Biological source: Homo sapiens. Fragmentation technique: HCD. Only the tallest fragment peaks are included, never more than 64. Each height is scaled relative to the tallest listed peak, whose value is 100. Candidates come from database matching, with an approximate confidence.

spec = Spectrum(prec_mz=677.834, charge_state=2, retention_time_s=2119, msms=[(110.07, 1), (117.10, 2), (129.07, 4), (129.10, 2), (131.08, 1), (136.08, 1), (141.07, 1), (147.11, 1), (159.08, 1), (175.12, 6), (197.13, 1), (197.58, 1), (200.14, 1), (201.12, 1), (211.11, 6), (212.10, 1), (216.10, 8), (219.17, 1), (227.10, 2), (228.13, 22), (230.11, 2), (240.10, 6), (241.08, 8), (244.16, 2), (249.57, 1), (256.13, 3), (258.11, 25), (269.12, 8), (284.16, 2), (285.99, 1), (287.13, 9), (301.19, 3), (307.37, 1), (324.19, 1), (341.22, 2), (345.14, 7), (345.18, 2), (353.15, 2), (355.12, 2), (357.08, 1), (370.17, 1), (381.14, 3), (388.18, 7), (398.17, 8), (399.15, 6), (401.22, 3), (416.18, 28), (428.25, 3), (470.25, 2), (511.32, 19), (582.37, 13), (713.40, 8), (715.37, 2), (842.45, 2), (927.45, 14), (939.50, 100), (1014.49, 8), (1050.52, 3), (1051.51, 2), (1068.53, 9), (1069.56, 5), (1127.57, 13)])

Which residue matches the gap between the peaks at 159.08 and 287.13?
The two peaks differ by 128.05; this matches glutamine (Q), residue mass 128.06.

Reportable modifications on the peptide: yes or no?
None to report.

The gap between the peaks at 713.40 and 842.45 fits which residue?
The separation is 129.05, consistent with glutamate (E) at residue mass 129.04.

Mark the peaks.
147.11 (y1 +K); 244.16 (y2 +P); 301.19 (y3 +G); 511.32 (y5 +PL); 582.37 (y6 +A); 713.40 (y7 +M); 842.45 (y8 +E); 939.50 (y9 +P); 470.25 (y9++); 1068.53 (y10 +E); 159.08 (b2 +AS); 287.13 (b3 +Q); 416.18 (b4 +E); 129.10 (y1-H2O); 284.16 (y3-NH3); 1050.52 (y10-H2O); 1051.51 (y10-NH3); 141.07 (b2-H2O); 269.12 (b3-H2O); 398.17 (b4-H2O); 399.15 (b4-NH3); 131.08 (a2); 388.18 (a4); 216.10 (int(SQ)); 227.10 (int(EP)); 230.11 (int(QE-CO)); 240.10 (int(QE-H2O)); 258.11 (int(QE)); 345.14 (int(SQE))

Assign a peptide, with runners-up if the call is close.
ASQEPEMAPLGPK (prob. 0.99)

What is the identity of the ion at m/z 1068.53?
The ion y10 accounts for m/z 1068.53: the last 10 residues (EPEMAPLGPK), charge 1+.

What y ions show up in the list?
y1, y2, y3, y5, y6, y7, y8, y9 and y10.

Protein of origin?
Amyloid beta precursor protein binding family B member 1 (APBB1, O00213), residues 99 to 111.

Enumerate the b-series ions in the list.
b2, b3 and b4.